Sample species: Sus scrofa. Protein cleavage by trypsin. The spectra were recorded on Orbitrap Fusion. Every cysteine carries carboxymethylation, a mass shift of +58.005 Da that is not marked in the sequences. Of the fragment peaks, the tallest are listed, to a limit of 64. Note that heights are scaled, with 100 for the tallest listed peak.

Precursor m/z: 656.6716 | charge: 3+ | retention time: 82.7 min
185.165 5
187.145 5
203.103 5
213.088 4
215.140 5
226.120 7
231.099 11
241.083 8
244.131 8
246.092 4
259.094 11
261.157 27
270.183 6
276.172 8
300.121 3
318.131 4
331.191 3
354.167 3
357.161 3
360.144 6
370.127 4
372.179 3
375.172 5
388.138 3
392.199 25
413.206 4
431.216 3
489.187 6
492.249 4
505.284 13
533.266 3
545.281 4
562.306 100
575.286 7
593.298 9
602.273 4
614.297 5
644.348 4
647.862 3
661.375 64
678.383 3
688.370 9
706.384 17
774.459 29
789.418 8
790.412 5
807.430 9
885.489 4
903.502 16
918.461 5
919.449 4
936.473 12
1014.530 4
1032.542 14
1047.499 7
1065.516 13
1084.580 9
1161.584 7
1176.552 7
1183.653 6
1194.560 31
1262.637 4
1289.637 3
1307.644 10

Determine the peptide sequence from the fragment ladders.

In neutral form, the 3+ precursor at m/z 656.6716 has a mass of 1966.993 Da.

We read the y series from the C-terminus, starting from water plus a proton (19.018):
y2 261.157: +242.139 = tentatively E + L/I, or K + N, order unknown
y3 392.199: +131.042 = M
y4 505.284: +113.085 = L/I
y5 562.306: +57.022 = G
y6 661.375: +99.069 = V
y7 774.459: +113.084 = L/I
y8 903.502: +129.043 = E
y9 1032.542: +129.040 = E
y10 1161.584: +129.042 = E
y11 1262.637: +101.053 = T
From the end of the y ladder to the whole peptide (MH+): 705.36 = a gap, left open

With a proton (1.007) as the starting point, the b ladder from the N-terminus reads:
b2 276.172: +275.165 = tentatively F + K, order unknown
b4 492.249: +216.077 = tentatively D + T, or E + S, order unknown
b5 593.298: +101.049 = T
b6 706.384: +113.086 = L/I
b7 807.430: +101.046 = T
b8 936.473: +129.043 = E
b9 1065.516: +129.043 = E
b10 1194.560: +129.044 = E
b11 1307.644: +113.084 = L/I

The steps fix {275.165}{216.077}TLTEEELVGLM{242.139}, where a mass stands for residues that they leave open. Each L may be isoleucine.

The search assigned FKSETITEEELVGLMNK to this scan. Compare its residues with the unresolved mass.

- FK: calculated 275.163, observed 275.165
- SE: calculated 216.075, observed 216.077
- NK: calculated 242.138, observed 242.139
Total: 1966.992 Da calculated, 1966.993 Da from the precursor.

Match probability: 98%
Interpreted peaks: 187.145: internal TI-CO, 203.103: internal ET-CO, 213.088: internal ET-H2O, 215.140: internal TI, 231.099: internal ET, 241.083: internal EE-H2O, 244.131: y2-NH3, 246.092: internal MN, 259.094: internal EE, 261.157: y2, 270.183: internal LVG, 276.172: b2, 300.121: internal SET-H2O, 318.131: internal SET, 331.191: y6 2+, 354.167: internal EEL-H2O, 360.144: internal TEE, 370.127: internal EEE-H2O, 372.179: internal EEL, 375.172: y3-NH3, 388.138: internal EEE, 392.199: y3, 431.216: internal SETI, 489.187: internal TEEE, 492.249: b4, 505.284: y4, 533.266: b9 2+, 545.281: y5-NH3, 562.306: y5, 575.286: b5-H2O, 593.298: b5, 644.348: y6-NH3, 661.375: y6, 678.383: a6, 688.370: y12 2+, 706.384: b6, 774.459: y7, 789.418: b7-H2O, 807.430: b7, 885.489: y8-H2O, 903.502: y8, 918.461: b8-H2O, 919.449: b8-NH3, 936.473: b8, 1014.530: y9-H2O, 1032.542: y9, 1047.499: b9-H2O, 1065.516: b9, 1161.584: y10, 1176.552: b10-H2O, 1194.560: b10, 1262.637: y11, 1289.637: b11-H2O, 1307.644: b11